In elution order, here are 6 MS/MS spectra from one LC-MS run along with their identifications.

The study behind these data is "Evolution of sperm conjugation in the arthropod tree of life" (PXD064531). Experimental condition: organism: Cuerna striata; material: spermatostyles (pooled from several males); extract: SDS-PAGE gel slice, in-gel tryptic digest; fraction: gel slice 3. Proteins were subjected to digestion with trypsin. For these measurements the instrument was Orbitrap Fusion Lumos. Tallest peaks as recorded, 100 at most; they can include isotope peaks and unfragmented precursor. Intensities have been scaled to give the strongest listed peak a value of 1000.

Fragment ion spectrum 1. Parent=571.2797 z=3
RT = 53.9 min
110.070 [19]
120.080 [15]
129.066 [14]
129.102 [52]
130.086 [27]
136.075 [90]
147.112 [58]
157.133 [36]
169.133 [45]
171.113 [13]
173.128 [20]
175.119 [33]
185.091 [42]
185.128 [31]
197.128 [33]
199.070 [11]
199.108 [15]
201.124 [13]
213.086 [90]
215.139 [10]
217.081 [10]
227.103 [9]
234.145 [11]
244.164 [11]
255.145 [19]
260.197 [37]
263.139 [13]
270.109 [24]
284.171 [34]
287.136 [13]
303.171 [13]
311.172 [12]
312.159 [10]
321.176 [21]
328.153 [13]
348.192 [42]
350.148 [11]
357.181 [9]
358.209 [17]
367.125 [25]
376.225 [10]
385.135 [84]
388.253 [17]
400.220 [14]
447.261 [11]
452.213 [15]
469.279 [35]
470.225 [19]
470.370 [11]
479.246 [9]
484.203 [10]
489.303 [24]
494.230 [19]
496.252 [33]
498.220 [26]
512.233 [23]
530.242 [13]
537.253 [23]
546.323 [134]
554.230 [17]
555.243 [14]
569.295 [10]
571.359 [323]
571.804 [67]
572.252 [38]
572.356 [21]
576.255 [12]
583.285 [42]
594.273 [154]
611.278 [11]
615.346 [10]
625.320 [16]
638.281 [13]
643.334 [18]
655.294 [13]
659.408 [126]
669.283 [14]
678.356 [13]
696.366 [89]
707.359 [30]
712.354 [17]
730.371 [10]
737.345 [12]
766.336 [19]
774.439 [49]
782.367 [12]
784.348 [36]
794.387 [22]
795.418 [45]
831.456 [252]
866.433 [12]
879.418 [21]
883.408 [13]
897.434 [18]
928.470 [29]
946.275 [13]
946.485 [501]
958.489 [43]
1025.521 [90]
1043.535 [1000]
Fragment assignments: y6+ at 594.273 | y1+ at 147.112 | y1-H2O+ at 129.102 | y12-NH3++ at 583.285 | y7+ at 707.359 | y1-NH3+ at 130.086 | b5-H2O+ at 512.233 | y5+ at 537.253 | y8+ at 794.387 | y3+ at 321.176 | b6+ at 643.334 | b7-H2O+ at 712.354 | b6-H2O+ at 625.320 | b2+ at 199.108 | b3+ at 328.153 | b5+ at 530.242 | y3-H2O+ at 303.171 | a2+ at 171.113 | y6-H2O+ at 576.255 | y2+ at 234.145 | b7+ at 730.371
Peptide matches: {"TPETTLSSTSLGSESSK": "90%"}
Elemental formula: C69H118N18O32
Likely also present: VPDGDIGTQLK (2+), giving b2+ at 197.128 | y2+ at 260.197 | b3+ at 312.159 | y3+ at 388.253 | b5+ at 484.203 | y4+ at 489.303 | y5+ at 546.323 | y6+ at 659.408 | y7+ at 774.439 | y8+ at 831.456 | y9+ at 946.485 | y10+ at 1043.535

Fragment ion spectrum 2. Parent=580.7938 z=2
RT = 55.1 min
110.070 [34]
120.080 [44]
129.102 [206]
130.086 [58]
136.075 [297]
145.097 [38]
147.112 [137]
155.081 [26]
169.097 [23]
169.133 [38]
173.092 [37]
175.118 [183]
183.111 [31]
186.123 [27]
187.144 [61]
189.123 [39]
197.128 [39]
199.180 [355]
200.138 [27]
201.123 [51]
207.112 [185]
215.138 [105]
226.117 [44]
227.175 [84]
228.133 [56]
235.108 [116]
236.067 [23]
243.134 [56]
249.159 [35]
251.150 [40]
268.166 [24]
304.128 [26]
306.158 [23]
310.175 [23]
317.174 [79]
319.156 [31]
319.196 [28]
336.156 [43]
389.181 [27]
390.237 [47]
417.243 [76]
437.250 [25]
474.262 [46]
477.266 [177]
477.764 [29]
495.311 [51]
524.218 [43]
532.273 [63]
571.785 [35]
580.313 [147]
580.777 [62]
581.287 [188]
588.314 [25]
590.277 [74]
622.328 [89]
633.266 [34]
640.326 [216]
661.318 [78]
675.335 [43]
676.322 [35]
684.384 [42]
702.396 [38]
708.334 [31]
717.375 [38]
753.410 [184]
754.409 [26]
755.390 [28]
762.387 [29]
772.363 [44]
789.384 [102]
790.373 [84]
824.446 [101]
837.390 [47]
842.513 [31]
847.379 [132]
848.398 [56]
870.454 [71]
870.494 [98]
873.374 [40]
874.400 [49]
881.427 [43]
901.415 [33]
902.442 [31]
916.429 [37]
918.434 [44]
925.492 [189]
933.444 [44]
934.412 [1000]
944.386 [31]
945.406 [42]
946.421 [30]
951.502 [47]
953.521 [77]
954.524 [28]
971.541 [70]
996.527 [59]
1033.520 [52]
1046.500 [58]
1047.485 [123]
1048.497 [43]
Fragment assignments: y8+ at 934.412 | a2+ at 199.180 | y1+ at 175.118 | y7+ at 847.379 | y9+ at 1047.485 | b2+ at 227.175 | y6+ at 790.373 | y5+ at 661.318 | y3+ at 417.243 | y4+ at 532.273 | y6-H2O+ at 772.363 | y9+ iso1 at 1048.497 | parent-H2O++ at 571.785
Peptide matches: {"LLSGEEDLER": "99%"}
Elemental formula: C48H81N13O20
Protein: Cytochrome P450 (g.37490, A0A1B6F314)
Protein positions: 59-68
Likely also present: YATALYSAATK (2+), giving y1+ at 147.112 | b2+ at 235.108 | y3+ at 319.196 | b3+ at 336.156 | y4+ at 390.237 | y5+ at 477.266 | y6+ at 640.326 | y7+ at 753.410 | y8+ at 824.446

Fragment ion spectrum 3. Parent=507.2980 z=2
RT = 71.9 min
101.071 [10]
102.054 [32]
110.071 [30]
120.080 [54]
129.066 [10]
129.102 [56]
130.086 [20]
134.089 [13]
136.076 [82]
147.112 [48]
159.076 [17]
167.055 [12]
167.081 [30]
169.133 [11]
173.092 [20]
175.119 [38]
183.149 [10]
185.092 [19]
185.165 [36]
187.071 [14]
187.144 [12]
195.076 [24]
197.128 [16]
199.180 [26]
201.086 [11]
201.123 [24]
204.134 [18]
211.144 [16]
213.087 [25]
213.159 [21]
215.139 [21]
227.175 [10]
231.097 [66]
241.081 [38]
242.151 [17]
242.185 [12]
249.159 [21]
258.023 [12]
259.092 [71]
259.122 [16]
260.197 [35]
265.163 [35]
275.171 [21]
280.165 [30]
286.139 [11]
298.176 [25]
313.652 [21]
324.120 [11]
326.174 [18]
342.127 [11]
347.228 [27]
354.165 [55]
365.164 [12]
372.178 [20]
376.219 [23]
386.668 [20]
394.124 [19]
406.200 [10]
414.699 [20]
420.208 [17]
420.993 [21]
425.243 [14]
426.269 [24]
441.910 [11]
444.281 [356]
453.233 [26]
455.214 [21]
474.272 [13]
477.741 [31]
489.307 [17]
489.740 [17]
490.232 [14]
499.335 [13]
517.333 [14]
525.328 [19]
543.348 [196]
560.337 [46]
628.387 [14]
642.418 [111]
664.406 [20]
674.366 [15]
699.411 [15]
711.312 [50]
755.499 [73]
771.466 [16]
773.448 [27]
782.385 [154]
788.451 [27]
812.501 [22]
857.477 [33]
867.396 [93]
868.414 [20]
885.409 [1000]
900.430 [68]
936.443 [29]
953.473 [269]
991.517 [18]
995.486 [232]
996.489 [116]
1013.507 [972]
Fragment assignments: y4+ at 444.281 | y5+ at 543.348 | y6+ at 642.418 | y7+ at 755.499 | b2+ at 259.092 | a2+ at 231.097 | y1-H2O+ at 129.102 | b3-H2O+ at 354.165 | y1+ at 147.112 | b2-H2O+ at 241.081 | y2+ at 260.197 | a1+ at 102.054 | internal PSL-H2O at 280.165 | y3+ at 347.228 | b4-H2O+ at 453.233 | internal PSL at 298.176 | y4-H2O+ at 426.269 | b3+ at 372.178 | y1-NH3+ at 130.086 | y2-H2O+ at 242.185
Peptide matches: {"EELVVPSLK": "99%"}
Elemental formula: C46H80N10O15
Protein: NADP-dependent oxidoreductase domain-containing protein (g.15371, A0A1B6GJ45)
Protein positions: 154-162

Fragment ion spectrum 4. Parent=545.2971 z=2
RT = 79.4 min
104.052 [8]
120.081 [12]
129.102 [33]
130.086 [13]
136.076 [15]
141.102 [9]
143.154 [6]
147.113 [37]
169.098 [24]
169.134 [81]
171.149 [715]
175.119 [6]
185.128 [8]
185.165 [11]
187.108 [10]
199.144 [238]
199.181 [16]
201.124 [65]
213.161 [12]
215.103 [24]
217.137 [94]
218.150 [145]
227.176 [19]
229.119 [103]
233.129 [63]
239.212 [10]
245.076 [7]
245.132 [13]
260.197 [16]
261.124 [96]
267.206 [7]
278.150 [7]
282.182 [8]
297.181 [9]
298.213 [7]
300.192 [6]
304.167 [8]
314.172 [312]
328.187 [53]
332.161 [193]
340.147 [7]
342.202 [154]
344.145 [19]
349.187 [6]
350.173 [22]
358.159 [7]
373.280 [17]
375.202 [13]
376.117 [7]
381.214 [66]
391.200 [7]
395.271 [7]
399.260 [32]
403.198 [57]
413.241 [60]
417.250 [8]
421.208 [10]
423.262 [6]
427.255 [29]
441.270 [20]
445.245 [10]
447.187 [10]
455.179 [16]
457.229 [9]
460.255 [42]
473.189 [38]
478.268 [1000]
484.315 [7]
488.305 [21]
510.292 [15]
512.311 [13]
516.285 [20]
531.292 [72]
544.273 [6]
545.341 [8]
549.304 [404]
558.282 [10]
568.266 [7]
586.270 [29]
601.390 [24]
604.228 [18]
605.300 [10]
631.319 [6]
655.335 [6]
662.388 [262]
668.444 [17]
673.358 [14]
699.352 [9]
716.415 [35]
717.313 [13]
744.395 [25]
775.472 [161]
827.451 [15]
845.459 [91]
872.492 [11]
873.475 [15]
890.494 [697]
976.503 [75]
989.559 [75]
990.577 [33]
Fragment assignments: a2+ at 217.137 | y7+ at 845.459 | y8+ at 976.503 | y1+ at 147.113 | y6+ at 716.415 | y1-H2O+ at 129.102 | y5+ at 601.390 | y4+ at 488.305 | y3+ at 373.280 | y2+ at 260.197 | y7-H2O+ at 827.451 | y1-NH3+ at 130.086 | b2+ at 245.132 | b6+ at 717.313 | M immonium at 104.052
Peptide matches: {"IMEDIDLIK": "90%"}
Elemental formula: C48H84N10O16S
Protein: Dynein regulatory complex subunit 4 (g.20237, A0A1B6FRT5)
Protein positions: 138-146
Likely also present: VVDLLAPYAK (2+), giving b2+ at 199.144 | y2+ at 218.150 | b3+ at 314.172 | y3+ at 381.214 | b4+ at 427.255 | y4+ at 478.268 | y5+ at 549.304 | y6+ at 662.388 | y7+ at 775.472 | y8+ at 890.494 | y9+ at 989.559

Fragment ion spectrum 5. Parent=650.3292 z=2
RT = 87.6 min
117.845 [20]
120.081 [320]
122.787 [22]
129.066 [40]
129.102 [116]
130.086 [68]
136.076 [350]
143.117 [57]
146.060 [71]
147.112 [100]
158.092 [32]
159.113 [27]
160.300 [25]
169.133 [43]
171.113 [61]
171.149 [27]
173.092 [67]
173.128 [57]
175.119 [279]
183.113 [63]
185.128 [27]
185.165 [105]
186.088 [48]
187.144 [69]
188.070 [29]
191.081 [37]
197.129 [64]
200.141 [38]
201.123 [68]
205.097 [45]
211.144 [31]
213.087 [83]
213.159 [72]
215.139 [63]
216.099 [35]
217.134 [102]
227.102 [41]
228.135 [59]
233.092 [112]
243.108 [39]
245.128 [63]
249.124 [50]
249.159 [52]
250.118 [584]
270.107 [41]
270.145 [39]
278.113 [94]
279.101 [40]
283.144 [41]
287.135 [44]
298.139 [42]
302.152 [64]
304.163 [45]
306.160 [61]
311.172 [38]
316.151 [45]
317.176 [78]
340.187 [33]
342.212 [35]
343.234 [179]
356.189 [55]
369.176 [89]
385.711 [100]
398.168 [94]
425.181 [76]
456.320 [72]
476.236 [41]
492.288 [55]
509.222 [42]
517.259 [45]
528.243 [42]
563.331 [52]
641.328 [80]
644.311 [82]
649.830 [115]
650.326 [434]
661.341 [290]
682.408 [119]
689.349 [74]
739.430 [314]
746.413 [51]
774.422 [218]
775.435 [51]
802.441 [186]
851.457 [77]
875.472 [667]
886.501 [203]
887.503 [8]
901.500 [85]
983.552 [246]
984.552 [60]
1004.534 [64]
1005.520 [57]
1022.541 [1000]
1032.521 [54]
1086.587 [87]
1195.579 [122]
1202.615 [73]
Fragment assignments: y8+ at 1022.541 | y7+ at 875.472 | a2+ at 250.118 | parent++ at 650.326 | Y immonium at 136.076 | F immonium at 120.081 | y5+ at 661.341 | y1+ at 175.119 | y6+ at 774.422 | b2+ at 278.113 | y5-NH3+ at 644.311 | parent-H2O++ at 641.328 | b3+ at 425.181 | internal TI-CO at 187.144 | y8-H2O+ at 1004.534 | internal TI-H2O at 197.129 | internal TI at 215.139 | y2+ at 306.160 | internal IN at 228.135 | y8-NH3+ at 1005.520 | internal INQ at 356.189 | internal FT at 249.124 | internal NQ at 243.108 | y1-NH3+ at 158.092
Peptide matches: {"NYFTINQLMR": "99%"}
Elemental formula: C58H90N16O16S

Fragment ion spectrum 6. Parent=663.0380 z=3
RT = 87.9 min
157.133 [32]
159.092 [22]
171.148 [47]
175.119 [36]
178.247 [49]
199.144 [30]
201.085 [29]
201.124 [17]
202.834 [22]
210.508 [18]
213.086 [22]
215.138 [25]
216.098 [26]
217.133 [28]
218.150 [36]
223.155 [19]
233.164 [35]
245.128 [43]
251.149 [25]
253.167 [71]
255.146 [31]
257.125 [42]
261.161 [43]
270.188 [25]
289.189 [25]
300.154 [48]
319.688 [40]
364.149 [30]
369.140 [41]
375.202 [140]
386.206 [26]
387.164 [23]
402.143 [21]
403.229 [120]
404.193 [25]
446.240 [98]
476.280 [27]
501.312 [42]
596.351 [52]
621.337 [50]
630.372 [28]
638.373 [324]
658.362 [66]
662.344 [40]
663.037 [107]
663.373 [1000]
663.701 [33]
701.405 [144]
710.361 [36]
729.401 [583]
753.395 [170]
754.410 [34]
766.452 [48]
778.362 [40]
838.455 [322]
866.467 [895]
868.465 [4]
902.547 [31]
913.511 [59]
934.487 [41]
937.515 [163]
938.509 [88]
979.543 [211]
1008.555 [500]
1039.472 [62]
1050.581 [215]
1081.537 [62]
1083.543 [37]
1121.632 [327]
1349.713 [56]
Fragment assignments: b8+ at 866.467 | b7+ at 729.401 | y9+ at 1008.555 | b11+ at 1121.632 | y5+ at 638.373 | b10+ at 1050.581 | b9+ at 979.543 | y6+ at 753.395 | y8+ at 937.515 | a7+ at 701.405 | parent+++ at 663.037 | b2-NH3+ at 253.167 | b6+ at 658.362 | b13+ at 1349.713 | y5-NH3+ at 621.337 | internal AID at 300.154 | y4+ at 501.312 | y5++ at 319.688 | y1+ at 175.119 | a6+ at 630.372 | b2+ at 270.188 | internal HL at 251.149 | internal HL-CO at 223.155
Peptide matches: {"IRPAGYAHLAAIDHLVNR": "99%"}
Elemental formula: C89H143N29O23
Protein: Complex I-49kD (g.26513, A0A1B6EN86)
Protein positions: 338-355